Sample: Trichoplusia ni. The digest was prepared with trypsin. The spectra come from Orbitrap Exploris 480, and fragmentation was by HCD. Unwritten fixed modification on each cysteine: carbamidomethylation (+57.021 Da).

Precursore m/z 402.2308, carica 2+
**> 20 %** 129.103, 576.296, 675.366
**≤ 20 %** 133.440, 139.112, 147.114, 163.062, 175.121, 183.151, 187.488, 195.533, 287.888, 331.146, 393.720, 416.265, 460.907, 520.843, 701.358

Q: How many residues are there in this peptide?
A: Number of residues: 7.

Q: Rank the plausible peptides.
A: KVCAVAR
ID confidence: very strong
Next best: n/a

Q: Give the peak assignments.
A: y1 175.121, p-17^2 393.720, y4 416.265, y5 576.296, y6 675.366

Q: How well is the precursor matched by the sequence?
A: m/z calculated: 402.2314. Resulting error: -1.6 ppm.

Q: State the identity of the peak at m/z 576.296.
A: Identity of m/z 576.296: y5 - the last 5 residues (CAVAR), charge 1+.

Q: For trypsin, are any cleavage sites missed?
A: Yes, 1; the enzyme did not cut after K1.

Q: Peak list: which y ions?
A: y1, y4, y5 and y6.